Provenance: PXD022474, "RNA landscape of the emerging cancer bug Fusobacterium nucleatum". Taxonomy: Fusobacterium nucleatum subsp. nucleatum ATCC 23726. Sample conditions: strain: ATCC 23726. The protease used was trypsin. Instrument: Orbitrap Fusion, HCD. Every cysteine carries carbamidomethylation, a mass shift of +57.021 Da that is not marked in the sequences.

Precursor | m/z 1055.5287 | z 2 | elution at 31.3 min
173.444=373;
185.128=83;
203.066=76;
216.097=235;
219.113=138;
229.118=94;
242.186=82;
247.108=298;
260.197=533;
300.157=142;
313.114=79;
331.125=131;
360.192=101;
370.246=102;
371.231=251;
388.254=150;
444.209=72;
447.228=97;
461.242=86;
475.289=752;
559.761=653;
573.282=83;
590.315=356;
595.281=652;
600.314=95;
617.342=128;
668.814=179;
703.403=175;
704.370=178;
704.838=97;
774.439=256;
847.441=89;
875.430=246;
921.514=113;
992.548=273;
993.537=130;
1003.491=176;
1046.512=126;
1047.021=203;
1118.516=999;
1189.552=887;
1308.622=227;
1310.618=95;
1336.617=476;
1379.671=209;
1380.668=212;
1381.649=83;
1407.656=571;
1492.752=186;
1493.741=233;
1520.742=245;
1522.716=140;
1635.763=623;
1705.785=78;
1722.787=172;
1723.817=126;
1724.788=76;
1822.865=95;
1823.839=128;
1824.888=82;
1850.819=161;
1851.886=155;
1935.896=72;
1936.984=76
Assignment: (+26)-YGITREEQDAFALDSQLK, highly likely
Mods: an acetaldehyde adduct on the N-terminus
Calculated mass: 2109.0378 Da
Mass error: +2.4 ppm
Explained intensity: 84%
Protein match: Acetyl-CoA C-acetyltransferase (atoB, D5RE94)
Position in protein: 169-186
Taxon: Fusobacterium nucleatum
Residues whose order the peaks leave open: Y1-G2, L17-K18
Explained peaks:
185.128	internal AL
203.066	internal DS
216.097	internal SQ
219.113	a(2)
229.118	internal LD
242.186	y(2)-H2O
247.108	b(2)
260.197	y(2)
300.157	internal ALD
313.114	internal DSQ-H2O
331.125	internal DSQ
360.192	b(3)
370.246	y(3)-H2O
371.231	y(3)-NH3
388.254	y(3)
444.209	internal LDSQ
447.228	internal FALD
461.242	b(4)
475.289	y(4)
559.761	b(9)(2+)
573.282	y(5)-NH3
590.315	y(5)
595.281	b(10)(2+)
600.314	b(5)-NH3
617.342	b(5)
668.814	b(11)(2+)
703.403	y(6)
774.439	y(7)
875.430	b(7)
921.514	y(8)
992.548	y(9)
1003.491	b(8)
1046.512	precursor-H2O(2+)
1047.021	precursor-NH3(2+)
1118.516	b(9)
1189.552	b(10)
1308.622	a(11)
1336.617	b(11)
1379.671	a(12)
1380.668	a(12) M+1
1407.656	b(12)
1492.752	a(13)
1520.742	b(13)
1635.763	b(14)
1705.785	b(15)-NH3
1722.787	b(15)